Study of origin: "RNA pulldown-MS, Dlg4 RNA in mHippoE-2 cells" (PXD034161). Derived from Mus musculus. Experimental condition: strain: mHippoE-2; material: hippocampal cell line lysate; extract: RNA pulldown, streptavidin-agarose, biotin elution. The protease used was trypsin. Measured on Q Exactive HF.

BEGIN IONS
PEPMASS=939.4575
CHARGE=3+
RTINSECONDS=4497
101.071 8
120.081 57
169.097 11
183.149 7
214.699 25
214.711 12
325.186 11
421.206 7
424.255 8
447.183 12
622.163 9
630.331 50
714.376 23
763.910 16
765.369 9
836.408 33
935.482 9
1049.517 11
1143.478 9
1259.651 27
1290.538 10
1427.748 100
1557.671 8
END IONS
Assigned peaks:
mz,ion
765.369,y7
836.408,y8
935.482,y9
1049.517,y10
1259.651,y12
630.331,y12++
1427.748,y14
714.376,y14++
763.910,y15++
1143.478,b11
1290.538,b12
169.097,int(PA)
325.186,int(PLN)
424.255,int(PLNV)
101.071,Imm-Q
120.081,Imm-F
Interpretation: LSDASPAEDEQFVPAPLNVAETSSSVR
Estimated probability: 90%
Also possible: none
Modified residues: none
Calculated mass: 2815.3512 Da
Precursor error: -0.2 ppm
Matched intensity: 83%
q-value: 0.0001
From protein: Kinectin (Ktn1, Q61595)
Residues: 86-112
Species: Mus musculus
Order not shown by the fragments: L1-Q11, P14-A15, P16-L17, E21-R27